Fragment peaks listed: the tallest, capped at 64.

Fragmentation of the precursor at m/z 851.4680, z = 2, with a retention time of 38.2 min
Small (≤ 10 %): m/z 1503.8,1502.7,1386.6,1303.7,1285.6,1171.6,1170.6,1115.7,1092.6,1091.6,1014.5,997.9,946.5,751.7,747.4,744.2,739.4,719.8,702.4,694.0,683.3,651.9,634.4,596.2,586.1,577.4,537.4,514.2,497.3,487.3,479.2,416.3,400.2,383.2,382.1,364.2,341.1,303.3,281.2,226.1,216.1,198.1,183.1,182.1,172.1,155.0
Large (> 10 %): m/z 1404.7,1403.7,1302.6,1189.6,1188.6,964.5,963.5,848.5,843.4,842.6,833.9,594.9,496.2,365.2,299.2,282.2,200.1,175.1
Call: QAVTNPQN[+0.9840]TLFAIKR
Est. probability: 99%
Also possible: none in contention
Modified residues: deamidation on N8
Chemical formula: C75H124N22O23
Calculated monoisotopic mass: 1700.9210 Da
Mass error: +0.3 ppm
Matched intensity: 84%
Bonds covered: 13 of 14
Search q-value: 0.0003
Observed mass: 1700.921 Da
Stretches of unproven order: Q1-A2
Peak identities: y1 175.1; y2 303.3; y3 416.3; y4 487.3; y5 634.4; y6 747.4; y7 848.5; y8 963.5; y9 1091.6; y10 1188.6; y10++ 594.9; y11 1302.6; y11++ 651.9; y12 1403.7; y12++ 702.4; y13 1502.7; b2 200.1; b3 299.2; b4 400.2; b5 514.2; b7 739.4; y8-NH3 946.5; y10-H2O 1170.6; y10-NH3 1171.6; y11-NH3 1285.6; y12-NH3 1386.6; b2-H2O 182.1; b3-H2O 281.2; b3-NH3 282.2; b4-H2O 382.1; b4-NH3 383.2; b5-H2O 496.2; a2 172.1; prec-H2O++ 842.6; prec-NH3++ 843.4; y8 iso1 964.5; y9 iso1 1092.6; y10 iso1 1189.6; y11 iso1 1303.7; y12 iso1 1404.7; y13 iso1 1503.8

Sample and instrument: Digestion enzyme: trypsin. How were the spectra acquired? On Orbitrap Fusion, using HCD. Low-resolution MS/MS; allow 0.5 m/z on fragment masses.